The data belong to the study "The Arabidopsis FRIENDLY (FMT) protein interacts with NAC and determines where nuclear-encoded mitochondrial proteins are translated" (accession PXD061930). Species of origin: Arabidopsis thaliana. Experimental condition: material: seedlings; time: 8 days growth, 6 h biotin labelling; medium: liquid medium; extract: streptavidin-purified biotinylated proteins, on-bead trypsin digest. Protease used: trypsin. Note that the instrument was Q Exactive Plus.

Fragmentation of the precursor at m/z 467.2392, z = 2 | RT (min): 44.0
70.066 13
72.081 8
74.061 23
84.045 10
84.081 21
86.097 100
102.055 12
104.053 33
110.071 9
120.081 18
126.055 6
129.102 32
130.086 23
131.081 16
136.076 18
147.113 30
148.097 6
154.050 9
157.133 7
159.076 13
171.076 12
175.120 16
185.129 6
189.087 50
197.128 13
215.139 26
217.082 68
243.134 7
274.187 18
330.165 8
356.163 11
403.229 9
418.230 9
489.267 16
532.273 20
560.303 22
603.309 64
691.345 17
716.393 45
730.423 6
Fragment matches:
147.113: y1
418.230: y4
489.267: y5
560.303: y6
691.345: y7
243.134: b2
129.102: y1-H2O
130.086: y1-NH3
330.165: y3-NH3
356.163: b3-H2O
102.055: a1
215.139: a2
84.045: imm E-H2O
84.081: imm K-NH3
86.097: imm L/I
104.053: imm M
Potential peptides:
1) ELMAAAAEK | almost certain, 99%
Chemical formula: C39H68N10O14S; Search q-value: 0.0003; Precursor neutral mass: 932.464 Da